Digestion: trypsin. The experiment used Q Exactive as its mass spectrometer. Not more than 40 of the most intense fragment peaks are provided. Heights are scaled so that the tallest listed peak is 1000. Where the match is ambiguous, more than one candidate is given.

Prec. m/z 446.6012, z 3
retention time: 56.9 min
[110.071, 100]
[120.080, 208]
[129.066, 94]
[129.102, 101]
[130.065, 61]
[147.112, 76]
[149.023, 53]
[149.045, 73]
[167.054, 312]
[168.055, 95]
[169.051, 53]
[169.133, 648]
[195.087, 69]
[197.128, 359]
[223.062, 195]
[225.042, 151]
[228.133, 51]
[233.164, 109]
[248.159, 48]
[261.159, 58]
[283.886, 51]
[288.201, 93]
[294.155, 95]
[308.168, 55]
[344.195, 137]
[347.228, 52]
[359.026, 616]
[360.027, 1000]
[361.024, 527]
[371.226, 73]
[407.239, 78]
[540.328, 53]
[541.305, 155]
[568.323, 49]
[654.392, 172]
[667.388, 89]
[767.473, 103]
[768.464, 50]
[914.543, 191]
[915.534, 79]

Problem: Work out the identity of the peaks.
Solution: 120.080 -> immonium F; 914.543 -> y8; 654.392 -> y6; 541.305 -> y5; 767.473 -> y7; 129.102 -> y1-H2O; 110.071 -> immonium H; 129.066 -> b2; 147.112 -> y1; 347.228 -> y3; 228.133 -> b3; 248.159 -> y2

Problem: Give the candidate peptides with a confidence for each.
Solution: AGVPVFIIGHVTK
Conf.: confident
Alternative assignments: none

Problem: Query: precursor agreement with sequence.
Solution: The expected m/z is 446.6028, making the error -3.7 ppm.

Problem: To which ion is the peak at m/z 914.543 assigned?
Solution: m/z 914.543: y8, the last 8 residues (FIIGHVTK), charge 1+.